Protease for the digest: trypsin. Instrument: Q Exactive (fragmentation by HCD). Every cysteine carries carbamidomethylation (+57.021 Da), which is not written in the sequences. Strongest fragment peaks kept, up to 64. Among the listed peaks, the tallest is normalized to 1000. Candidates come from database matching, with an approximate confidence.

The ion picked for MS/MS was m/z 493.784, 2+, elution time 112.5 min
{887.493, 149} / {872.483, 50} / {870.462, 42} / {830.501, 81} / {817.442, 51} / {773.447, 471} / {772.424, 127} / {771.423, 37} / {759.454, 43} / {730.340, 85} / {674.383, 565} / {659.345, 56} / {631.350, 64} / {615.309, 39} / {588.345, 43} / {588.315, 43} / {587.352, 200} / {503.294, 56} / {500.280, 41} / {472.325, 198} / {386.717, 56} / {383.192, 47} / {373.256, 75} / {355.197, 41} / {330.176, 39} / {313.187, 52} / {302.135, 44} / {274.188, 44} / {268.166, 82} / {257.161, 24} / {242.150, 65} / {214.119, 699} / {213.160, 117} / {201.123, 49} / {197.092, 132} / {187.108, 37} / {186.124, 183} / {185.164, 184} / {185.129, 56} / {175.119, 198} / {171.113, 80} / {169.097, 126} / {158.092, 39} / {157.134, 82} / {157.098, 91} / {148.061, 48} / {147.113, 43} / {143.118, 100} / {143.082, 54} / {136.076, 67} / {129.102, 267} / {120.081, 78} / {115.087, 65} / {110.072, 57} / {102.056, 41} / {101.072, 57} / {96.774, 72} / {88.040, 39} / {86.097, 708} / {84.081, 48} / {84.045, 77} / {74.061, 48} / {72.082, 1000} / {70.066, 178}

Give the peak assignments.
175.12 y1 | 274.19 y2 | 373.26 y3 | 472.33 y4 | 587.35 y5 | 674.38 y6 | 773.45 y7 | 887.49 y8 | 214.12 b2 | 313.19 b3 | 158.09 y1-NH3 | 257.16 y2-NH3 | 870.46 y8-NH3 | 197.09 b2-NH3 | 383.19 b4-NH3 | 186.12 a2 | 169.10 VS-H2O internal | 187.11 VS internal | 302.14 VSD internal | 72.08 immonium V | 88.04 immonium D

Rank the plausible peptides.
VNVSDVVVR (confidence 99%)